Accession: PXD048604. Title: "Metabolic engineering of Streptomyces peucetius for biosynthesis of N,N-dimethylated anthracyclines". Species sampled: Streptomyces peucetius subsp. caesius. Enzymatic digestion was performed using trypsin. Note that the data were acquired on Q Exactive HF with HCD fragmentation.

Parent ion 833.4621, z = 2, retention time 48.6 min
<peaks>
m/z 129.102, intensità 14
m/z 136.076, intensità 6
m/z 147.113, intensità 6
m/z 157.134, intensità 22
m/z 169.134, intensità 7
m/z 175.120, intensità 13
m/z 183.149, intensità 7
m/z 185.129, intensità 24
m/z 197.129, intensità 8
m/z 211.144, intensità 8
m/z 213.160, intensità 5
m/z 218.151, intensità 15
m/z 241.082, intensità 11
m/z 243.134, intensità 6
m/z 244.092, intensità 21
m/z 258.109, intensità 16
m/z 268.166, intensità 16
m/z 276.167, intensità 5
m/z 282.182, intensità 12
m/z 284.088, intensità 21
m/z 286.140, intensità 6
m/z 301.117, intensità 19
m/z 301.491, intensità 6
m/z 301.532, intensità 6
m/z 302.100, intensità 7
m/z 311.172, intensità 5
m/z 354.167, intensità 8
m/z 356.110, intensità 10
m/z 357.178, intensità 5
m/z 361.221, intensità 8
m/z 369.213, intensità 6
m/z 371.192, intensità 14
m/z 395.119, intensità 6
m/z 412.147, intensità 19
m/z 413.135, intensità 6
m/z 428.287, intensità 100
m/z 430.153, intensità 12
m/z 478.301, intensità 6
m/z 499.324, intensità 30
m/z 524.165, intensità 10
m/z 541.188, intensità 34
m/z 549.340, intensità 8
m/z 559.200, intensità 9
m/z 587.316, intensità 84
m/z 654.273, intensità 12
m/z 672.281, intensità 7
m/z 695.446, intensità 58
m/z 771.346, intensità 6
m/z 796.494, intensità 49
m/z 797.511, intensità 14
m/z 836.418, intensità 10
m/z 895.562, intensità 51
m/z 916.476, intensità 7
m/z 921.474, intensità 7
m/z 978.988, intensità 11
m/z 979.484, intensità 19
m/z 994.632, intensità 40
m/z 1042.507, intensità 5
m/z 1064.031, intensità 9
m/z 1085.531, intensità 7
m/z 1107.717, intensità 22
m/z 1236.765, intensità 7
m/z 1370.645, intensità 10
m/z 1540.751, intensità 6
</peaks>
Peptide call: EGDQELVVTPVAPLAK
Est. probability: 0.99
PTMs: none
Chemical formula: C74H124N18O25
Theoretical neutral mass: 1664.8985 Da
Error: +6.7 ppm
Cleavages seen: 11 of 15
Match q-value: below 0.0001
Measured neutral mass: 1664.910 Da
Interpreted peaks:
<peaks>
m/z 129.102, intensità 14 y1-H2O
m/z 136.076, intensità 6 ?
m/z 147.113, intensità 6 y1
m/z 157.134, intensità 22 int LA-CO
m/z 169.134, intensità 7 int PV-CO
m/z 175.120, intensità 13 ?
m/z 183.149, intensità 7 int PL-CO
m/z 185.129, intensità 24 int LA
m/z 197.129, intensità 8 int PV
m/z 211.144, intensità 8 int PL
m/z 213.160, intensità 5 int LV
m/z 218.151, intensità 15 y2
m/z 241.082, intensità 11 ?
m/z 243.134, intensità 6 int EL
m/z 244.092, intensità 21 int DQ
m/z 258.109, intensità 16 int QE
m/z 268.166, intensità 16 int PVA
m/z 276.167, intensità 5 ?
m/z 282.182, intensità 12 int APL
m/z 284.088, intensità 21 b3-H2O
m/z 286.140, intensità 6 ?
m/z 301.117, intensità 19 int GDQ
m/z 301.491, intensità 6 ?
m/z 301.532, intensità 6 ?
m/z 302.100, intensità 7 b3
m/z 311.172, intensità 5 ?
m/z 354.167, intensità 8 ?
m/z 356.110, intensità 10 ?
m/z 357.178, intensità 5 ?
m/z 361.221, intensità 8 ?
m/z 369.213, intensità 6 int TPVA
m/z 371.192, intensità 14 int QEL
m/z 395.119, intensità 6 ?
m/z 412.147, intensità 19 b4-H2O
m/z 413.135, intensità 6 b4-NH3
m/z 428.287, intensità 100 y4
m/z 430.153, intensità 12 b4
m/z 478.301, intensità 6 int PVAPL
m/z 499.324, intensità 30 y5
m/z 524.165, intensità 10 ?
m/z 541.188, intensità 34 b5-H2O
m/z 549.340, intensità 8 int PVAPLA
m/z 559.200, intensità 9 b5
m/z 587.316, intensità 84 ?
m/z 654.273, intensità 12 b6-H2O
m/z 672.281, intensità 7 b6
m/z 695.446, intensità 58 y7
m/z 771.346, intensità 6 b7
m/z 796.494, intensità 49 y8
m/z 797.511, intensità 14 ?
m/z 836.418, intensità 10 ?
m/z 895.562, intensità 51 y9
m/z 916.476, intensità 7 ?
m/z 921.474, intensità 7 ?
m/z 978.988, intensità 11 ?
m/z 979.484, intensità 19 ?
m/z 994.632, intensità 40 y10
m/z 1042.507, intensità 5 ?
m/z 1064.031, intensità 9 ?
m/z 1085.531, intensità 7 ?
m/z 1107.717, intensità 22 y11
m/z 1236.765, intensità 7 y12
m/z 1370.645, intensità 10 ?
m/z 1540.751, intensità 6 ?
</peaks>